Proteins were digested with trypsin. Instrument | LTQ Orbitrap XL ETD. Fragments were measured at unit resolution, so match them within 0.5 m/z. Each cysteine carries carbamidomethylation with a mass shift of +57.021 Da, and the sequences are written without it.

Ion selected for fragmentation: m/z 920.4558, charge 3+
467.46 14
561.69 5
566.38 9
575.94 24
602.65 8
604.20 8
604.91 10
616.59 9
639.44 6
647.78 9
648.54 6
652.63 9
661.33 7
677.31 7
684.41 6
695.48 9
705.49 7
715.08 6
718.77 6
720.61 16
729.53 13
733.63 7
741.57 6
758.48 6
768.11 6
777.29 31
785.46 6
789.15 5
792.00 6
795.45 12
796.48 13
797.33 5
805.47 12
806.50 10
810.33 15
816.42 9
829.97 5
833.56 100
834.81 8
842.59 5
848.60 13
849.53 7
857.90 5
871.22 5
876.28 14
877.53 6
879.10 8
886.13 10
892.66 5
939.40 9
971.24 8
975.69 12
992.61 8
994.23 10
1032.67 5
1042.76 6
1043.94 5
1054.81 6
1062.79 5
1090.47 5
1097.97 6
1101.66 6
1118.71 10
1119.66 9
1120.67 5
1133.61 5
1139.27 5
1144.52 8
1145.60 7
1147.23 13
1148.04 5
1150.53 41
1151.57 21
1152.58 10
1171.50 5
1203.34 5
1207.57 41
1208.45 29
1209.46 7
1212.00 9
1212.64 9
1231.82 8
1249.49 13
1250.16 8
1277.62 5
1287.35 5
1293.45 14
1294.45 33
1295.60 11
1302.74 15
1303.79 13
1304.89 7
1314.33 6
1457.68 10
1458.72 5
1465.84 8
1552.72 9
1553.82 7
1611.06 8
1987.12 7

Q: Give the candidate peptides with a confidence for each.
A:
1) VVDALHGIALELAYSGPNEDEVEYR (prob. 0.99)

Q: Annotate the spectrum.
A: 566.38 -> y4, 575.94 -> y9(2+), 616.59 -> b12(2+), 647.78 -> y11(2+), 677.31 -> y5-18, 695.48 -> y5, 729.53 -> y12(2+), 733.63 -> b14(2+), 777.29 -> b15(2+), 796.48 -> b16-18(2+), 805.47 -> b8 or b16(2+), 810.33 -> y6, 816.42 -> y22(3+), 848.60 -> a9 or y23-18(3+), 886.13 -> y15(2+), 939.40 -> y7, 975.69 -> b19(2+), 1118.71 -> b11, 1119.66 -> b11+i, 1147.23 -> b22(2+), 1150.53 -> y9, 1151.57 -> y9+i, 1207.57 -> y10, 1208.45 -> y10+i, 1212.00 -> b23(2+), 1231.82 -> b12, 1277.62 -> y11-17, 1293.45 -> b24(2+), 1294.45 -> y11, 1295.60 -> y11+i, 1302.74 -> b13, 1303.79 -> b13+i, 1457.68 -> y12, 1458.72 -> y12+i, 1465.84 -> b14, 1552.72 -> b15, 1553.82 -> b15+i

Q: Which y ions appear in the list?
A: y4, y5, y6, y7, y9, y10, y11, y12, y15 and y22.

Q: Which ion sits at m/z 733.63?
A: The m/z 733.63 peak is b14(2+), meaning the first 14 residues (VVDALHGIALELAY), charge 2+.

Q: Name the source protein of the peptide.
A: Uncharacterized protein (TCDM_04906, V5BF96), residues 338 to 362.

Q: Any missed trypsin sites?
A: No site was missed.